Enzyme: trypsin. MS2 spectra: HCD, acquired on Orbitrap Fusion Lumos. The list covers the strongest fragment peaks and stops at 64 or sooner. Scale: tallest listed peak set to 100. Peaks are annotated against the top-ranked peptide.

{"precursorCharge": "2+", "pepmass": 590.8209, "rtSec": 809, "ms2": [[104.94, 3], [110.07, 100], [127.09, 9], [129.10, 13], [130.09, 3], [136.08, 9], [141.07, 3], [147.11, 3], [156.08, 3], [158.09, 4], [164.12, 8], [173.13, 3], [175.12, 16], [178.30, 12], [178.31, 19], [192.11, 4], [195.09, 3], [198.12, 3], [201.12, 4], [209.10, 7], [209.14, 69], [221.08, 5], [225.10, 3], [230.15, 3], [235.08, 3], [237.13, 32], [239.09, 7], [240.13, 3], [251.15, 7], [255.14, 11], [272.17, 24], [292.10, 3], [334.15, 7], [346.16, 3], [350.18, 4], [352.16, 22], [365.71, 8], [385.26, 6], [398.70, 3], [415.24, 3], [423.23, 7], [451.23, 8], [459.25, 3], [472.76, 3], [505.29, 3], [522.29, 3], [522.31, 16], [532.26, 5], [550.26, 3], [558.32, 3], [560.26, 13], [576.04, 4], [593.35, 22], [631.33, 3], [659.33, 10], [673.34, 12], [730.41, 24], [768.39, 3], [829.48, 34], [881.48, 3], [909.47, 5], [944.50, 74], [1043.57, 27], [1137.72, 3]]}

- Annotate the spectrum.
  imm. H 110.07, y8 944.50, a2 209.14, y7 829.48, b2 237.13, y9 1043.57, y2 272.17, y6 730.41, b3 352.16, y5 593.35, y1 175.12, y4 522.31, y2-17 255.14, b6 659.33, b4 451.23, y6^2 365.71, a4 423.23, HA internal 209.10, b3-18 334.15, HI internal 251.15, y3 385.26, b8 909.47, y1-17 158.09, y4-17 505.29, y9^2 522.29, HAHI internal 459.25, a8 881.48, b7^2 398.70, y8^2 472.76, a6 631.33, y7^2 415.24, HAH internal 346.16

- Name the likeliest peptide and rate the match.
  {"HVDVHAHIPR": "99%"}